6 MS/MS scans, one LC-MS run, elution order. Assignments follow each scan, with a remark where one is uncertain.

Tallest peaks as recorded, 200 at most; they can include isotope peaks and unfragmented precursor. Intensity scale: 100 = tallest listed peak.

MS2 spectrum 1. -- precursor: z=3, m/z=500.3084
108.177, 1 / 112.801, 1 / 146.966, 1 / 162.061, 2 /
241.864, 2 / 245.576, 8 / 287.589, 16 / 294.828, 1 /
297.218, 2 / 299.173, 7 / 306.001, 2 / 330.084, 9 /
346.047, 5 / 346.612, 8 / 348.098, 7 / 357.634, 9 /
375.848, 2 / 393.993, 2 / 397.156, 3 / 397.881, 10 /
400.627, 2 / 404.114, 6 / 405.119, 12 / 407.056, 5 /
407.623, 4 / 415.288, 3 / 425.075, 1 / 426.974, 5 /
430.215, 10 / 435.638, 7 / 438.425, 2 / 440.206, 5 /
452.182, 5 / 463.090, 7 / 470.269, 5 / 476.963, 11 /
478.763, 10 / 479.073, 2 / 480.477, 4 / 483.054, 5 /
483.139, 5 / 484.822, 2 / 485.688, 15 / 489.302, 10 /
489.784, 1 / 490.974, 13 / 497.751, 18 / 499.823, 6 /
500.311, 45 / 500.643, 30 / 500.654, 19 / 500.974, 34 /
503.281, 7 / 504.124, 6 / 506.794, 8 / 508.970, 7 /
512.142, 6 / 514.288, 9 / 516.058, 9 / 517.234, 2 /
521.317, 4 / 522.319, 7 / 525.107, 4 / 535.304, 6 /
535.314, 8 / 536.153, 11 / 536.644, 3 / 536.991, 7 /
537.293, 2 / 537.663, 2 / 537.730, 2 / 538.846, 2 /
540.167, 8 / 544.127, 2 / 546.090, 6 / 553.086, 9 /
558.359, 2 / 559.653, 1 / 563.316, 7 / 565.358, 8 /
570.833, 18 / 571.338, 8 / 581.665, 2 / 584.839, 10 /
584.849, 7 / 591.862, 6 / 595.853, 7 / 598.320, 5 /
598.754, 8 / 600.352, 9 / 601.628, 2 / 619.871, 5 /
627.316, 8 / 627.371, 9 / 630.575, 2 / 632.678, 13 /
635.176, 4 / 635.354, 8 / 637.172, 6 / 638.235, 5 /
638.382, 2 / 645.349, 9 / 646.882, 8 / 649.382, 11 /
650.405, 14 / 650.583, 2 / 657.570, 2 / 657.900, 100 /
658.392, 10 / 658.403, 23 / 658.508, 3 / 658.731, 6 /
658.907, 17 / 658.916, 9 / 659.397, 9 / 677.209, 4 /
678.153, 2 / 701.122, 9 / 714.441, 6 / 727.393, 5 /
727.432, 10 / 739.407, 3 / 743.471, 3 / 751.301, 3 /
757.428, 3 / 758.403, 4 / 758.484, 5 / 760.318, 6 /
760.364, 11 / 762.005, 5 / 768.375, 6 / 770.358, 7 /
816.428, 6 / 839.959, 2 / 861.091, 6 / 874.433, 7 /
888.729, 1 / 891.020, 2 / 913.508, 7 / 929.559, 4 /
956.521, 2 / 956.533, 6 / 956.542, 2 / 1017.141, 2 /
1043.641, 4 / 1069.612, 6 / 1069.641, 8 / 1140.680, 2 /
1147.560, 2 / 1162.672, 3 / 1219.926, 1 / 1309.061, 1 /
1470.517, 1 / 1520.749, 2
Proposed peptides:
#1 AIGQKRSTVAQLVK: strong, 95%
Mods: none
Annotation:
m/z 657.900: y12^2+
m/z 500.311: precursor^3+
m/z 500.974: precursor^3+ M+2
m/z 500.643: precursor^3+ M+1
m/z 658.403: y12^2+ M+1
m/z 570.833: b11^2+
m/z 658.907: y12^2+ M+2
m/z 649.382: y12-NH3^2+
m/z 627.371: b12^2+
m/z 506.794: b10^2+
m/z 565.358: y10^2+
m/z 571.338: b11^2+ M+1
m/z 299.173: internal-IGQ
m/z 714.441: y13^2+
m/z 758.484: y7
m/z 558.359: y5

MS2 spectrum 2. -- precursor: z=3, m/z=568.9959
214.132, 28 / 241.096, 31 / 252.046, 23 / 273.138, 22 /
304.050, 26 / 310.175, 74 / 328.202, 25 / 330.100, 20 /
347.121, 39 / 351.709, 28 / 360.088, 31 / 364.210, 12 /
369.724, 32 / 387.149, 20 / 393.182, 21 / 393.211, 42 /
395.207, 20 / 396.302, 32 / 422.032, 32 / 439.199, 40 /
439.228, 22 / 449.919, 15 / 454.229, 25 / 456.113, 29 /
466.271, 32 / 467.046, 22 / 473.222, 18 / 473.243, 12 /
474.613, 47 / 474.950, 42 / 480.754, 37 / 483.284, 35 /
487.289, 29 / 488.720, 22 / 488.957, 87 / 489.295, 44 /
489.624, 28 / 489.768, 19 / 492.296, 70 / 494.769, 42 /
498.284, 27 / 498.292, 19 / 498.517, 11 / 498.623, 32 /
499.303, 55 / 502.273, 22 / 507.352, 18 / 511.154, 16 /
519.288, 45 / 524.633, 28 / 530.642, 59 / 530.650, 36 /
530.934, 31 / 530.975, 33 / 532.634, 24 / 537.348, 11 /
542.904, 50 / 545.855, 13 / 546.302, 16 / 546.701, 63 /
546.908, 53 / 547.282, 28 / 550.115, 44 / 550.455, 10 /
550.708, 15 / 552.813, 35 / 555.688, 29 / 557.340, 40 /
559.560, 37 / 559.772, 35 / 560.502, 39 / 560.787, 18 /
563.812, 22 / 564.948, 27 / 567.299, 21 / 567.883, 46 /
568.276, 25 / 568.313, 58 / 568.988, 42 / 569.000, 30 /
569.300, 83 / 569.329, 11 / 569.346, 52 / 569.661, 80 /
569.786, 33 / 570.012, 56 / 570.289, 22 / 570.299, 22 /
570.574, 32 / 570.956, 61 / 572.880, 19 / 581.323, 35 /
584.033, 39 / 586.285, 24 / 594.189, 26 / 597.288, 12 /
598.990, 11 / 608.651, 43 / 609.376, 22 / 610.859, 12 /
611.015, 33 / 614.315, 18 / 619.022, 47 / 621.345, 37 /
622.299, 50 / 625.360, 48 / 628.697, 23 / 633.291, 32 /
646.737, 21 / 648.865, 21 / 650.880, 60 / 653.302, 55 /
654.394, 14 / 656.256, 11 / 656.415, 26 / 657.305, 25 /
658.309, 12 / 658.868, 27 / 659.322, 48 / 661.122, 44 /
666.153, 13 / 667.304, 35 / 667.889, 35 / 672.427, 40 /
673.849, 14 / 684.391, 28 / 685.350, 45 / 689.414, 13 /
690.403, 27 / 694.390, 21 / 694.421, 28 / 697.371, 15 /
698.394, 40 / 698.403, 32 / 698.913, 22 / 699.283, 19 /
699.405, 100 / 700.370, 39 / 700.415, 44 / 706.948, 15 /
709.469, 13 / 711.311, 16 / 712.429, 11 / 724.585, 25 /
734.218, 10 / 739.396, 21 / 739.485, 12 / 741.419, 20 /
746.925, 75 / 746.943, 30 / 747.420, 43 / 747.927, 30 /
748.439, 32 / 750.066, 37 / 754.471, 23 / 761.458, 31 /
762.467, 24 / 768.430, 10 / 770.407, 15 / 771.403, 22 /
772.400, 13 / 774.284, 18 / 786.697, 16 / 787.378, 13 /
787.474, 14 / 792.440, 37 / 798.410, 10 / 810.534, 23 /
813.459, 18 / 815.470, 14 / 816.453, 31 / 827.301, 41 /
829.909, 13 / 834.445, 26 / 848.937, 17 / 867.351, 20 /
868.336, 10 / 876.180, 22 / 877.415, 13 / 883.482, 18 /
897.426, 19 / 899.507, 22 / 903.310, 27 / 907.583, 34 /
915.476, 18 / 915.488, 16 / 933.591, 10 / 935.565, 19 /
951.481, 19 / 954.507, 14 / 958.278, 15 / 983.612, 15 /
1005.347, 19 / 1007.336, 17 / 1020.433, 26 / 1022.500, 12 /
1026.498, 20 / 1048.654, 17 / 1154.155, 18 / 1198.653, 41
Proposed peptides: unidentified

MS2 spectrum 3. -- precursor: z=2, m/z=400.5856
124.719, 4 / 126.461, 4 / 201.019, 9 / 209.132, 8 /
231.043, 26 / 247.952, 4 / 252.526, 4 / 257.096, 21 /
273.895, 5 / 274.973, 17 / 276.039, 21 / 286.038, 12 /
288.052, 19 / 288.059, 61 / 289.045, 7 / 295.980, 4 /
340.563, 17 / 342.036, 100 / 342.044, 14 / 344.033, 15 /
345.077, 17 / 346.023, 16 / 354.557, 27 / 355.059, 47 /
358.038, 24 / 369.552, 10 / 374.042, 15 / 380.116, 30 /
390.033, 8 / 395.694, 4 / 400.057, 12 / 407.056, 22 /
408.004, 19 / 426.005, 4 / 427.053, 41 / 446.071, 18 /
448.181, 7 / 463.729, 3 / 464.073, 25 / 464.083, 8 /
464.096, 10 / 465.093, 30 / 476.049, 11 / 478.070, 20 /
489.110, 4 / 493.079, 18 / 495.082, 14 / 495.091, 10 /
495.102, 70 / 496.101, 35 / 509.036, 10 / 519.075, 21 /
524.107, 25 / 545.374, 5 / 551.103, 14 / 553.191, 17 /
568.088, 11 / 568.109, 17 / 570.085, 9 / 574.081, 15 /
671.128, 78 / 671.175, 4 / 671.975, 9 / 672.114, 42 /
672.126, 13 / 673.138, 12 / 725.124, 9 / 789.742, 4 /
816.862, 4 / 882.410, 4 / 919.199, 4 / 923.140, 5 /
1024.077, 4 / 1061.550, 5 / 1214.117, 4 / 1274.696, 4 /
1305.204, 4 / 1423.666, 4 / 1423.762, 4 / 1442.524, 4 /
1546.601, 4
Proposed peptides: unassigned

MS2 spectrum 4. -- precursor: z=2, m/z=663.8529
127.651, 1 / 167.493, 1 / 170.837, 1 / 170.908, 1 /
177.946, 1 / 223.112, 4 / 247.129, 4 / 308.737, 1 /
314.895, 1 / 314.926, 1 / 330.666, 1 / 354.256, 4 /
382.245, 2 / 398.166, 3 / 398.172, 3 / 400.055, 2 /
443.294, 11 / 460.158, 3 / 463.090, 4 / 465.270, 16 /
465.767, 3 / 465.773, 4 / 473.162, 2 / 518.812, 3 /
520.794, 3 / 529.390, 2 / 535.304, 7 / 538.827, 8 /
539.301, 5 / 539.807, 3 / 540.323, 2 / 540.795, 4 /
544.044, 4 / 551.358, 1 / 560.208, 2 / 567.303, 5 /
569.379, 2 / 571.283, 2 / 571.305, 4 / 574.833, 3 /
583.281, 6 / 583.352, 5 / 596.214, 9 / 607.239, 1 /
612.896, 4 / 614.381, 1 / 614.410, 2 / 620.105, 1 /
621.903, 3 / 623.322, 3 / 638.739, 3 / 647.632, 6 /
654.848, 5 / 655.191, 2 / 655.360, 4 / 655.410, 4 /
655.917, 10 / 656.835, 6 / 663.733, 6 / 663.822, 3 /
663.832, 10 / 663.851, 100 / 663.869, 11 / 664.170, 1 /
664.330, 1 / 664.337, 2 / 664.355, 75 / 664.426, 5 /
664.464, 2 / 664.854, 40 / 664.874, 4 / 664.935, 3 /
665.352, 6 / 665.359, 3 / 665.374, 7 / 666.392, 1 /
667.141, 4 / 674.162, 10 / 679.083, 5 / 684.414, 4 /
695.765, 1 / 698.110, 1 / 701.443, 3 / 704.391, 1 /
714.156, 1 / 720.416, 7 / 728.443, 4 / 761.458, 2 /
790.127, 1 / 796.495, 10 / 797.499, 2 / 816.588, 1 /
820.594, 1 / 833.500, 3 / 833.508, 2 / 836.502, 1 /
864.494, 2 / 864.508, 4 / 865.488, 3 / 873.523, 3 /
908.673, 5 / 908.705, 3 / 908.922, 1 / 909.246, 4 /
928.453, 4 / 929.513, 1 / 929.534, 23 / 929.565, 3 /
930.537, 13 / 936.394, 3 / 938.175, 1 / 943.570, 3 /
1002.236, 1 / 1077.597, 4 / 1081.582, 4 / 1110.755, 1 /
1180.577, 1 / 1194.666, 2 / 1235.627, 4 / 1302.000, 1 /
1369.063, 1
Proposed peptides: unassigned

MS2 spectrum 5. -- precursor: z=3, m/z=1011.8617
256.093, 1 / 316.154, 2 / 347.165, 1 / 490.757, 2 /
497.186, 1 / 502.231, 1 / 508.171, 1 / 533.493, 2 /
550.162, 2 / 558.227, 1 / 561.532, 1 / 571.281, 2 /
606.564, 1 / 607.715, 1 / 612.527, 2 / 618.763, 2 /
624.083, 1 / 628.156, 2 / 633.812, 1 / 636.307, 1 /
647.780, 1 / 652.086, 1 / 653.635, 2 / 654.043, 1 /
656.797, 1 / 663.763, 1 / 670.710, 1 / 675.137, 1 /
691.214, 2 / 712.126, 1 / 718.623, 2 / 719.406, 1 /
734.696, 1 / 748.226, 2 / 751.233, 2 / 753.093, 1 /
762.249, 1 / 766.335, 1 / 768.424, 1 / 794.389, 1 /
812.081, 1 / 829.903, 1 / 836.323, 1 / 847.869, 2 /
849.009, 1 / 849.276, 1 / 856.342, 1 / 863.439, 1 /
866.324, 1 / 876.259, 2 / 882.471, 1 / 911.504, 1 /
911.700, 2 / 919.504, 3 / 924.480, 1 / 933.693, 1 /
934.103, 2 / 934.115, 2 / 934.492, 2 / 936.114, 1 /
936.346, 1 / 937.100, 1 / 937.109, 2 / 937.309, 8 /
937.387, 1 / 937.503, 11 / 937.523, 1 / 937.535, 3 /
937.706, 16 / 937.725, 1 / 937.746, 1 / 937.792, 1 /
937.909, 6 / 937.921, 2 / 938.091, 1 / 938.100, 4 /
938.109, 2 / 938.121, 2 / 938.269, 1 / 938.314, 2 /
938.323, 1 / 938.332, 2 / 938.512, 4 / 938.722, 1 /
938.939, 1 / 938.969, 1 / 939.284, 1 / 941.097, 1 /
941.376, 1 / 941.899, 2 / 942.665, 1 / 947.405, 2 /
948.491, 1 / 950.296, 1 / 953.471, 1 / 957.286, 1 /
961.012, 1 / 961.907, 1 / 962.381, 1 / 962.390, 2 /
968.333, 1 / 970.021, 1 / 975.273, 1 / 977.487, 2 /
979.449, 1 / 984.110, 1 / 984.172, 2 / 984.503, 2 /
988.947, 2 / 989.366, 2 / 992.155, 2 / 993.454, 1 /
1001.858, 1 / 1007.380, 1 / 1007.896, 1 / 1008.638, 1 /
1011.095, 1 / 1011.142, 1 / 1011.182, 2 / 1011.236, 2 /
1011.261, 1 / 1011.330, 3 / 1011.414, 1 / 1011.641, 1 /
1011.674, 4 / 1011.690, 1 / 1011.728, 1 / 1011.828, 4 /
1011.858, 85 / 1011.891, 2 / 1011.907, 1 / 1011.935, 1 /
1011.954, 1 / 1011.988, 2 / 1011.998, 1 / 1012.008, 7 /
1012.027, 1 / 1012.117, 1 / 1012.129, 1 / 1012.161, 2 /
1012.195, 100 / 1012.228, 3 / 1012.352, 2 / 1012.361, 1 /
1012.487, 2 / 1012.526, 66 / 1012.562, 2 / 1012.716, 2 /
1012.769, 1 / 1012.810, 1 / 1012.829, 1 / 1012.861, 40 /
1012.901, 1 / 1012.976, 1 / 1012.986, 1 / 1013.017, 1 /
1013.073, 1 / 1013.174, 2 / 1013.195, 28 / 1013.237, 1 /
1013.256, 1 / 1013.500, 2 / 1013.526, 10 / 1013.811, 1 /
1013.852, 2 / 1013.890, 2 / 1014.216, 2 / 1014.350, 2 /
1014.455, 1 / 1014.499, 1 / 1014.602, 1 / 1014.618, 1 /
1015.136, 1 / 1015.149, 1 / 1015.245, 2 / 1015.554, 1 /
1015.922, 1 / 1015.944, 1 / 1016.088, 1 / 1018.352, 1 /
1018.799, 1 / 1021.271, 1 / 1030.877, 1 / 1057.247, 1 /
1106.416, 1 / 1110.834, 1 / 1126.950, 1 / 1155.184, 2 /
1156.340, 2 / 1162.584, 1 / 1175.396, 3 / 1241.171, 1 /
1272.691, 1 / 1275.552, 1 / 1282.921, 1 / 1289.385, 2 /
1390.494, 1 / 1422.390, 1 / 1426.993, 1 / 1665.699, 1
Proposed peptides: unknown

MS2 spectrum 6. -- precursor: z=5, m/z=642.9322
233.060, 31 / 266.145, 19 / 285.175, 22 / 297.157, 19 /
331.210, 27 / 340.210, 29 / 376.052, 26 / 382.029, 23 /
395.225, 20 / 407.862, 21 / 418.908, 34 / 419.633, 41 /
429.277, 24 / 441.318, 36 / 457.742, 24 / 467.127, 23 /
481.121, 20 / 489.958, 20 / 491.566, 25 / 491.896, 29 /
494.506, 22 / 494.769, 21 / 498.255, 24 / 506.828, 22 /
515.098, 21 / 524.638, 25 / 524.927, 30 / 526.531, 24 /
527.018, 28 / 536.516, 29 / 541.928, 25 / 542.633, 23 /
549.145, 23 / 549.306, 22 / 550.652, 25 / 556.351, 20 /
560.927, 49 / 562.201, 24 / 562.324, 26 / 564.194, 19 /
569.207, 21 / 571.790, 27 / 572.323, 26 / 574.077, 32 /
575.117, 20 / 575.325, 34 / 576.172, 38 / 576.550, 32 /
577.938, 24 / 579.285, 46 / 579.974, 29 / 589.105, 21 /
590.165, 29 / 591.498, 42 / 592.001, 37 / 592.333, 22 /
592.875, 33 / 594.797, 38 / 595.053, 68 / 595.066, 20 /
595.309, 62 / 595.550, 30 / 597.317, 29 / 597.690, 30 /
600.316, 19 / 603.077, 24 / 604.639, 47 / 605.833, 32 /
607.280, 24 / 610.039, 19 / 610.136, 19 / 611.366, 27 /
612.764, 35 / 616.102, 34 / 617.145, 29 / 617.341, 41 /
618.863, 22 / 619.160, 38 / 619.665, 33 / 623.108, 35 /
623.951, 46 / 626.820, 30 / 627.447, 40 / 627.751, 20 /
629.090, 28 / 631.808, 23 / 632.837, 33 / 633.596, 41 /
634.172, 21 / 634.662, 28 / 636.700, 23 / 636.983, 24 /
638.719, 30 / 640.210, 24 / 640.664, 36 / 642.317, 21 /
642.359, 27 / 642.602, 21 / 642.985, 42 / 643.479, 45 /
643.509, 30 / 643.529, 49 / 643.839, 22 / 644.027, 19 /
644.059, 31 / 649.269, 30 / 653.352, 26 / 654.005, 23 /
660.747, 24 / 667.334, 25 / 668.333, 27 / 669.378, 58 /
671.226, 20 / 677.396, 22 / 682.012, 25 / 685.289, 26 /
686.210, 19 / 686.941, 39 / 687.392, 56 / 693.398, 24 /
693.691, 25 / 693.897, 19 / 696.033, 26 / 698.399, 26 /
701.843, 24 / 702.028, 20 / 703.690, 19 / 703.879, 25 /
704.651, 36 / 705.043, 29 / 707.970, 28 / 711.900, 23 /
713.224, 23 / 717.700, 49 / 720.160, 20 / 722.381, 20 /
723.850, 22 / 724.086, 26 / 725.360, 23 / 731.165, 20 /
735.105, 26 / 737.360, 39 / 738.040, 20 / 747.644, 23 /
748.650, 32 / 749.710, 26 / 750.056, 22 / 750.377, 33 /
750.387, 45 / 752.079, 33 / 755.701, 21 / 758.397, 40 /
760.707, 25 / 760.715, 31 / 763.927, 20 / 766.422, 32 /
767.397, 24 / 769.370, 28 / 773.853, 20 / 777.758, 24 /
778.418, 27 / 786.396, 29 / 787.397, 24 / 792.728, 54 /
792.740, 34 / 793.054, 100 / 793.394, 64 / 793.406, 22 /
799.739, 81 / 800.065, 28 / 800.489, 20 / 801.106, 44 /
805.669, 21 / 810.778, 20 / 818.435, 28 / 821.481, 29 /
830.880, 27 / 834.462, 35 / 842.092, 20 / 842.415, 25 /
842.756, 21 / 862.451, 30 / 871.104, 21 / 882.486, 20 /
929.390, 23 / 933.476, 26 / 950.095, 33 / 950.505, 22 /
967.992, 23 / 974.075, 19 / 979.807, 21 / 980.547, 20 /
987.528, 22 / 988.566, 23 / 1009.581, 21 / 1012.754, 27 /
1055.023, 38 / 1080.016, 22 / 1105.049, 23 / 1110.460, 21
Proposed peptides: not identified

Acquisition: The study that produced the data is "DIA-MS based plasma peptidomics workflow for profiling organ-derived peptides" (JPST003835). The analysed material came from Mus musculus. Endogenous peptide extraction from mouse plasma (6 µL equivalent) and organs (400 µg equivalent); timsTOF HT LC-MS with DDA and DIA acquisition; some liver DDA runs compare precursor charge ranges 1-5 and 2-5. Experimental condition: material: liver; extract: endogenous peptide extract. No protease digestion was performed before the peptides were measured. The spectra were recorded on timsTOF HT.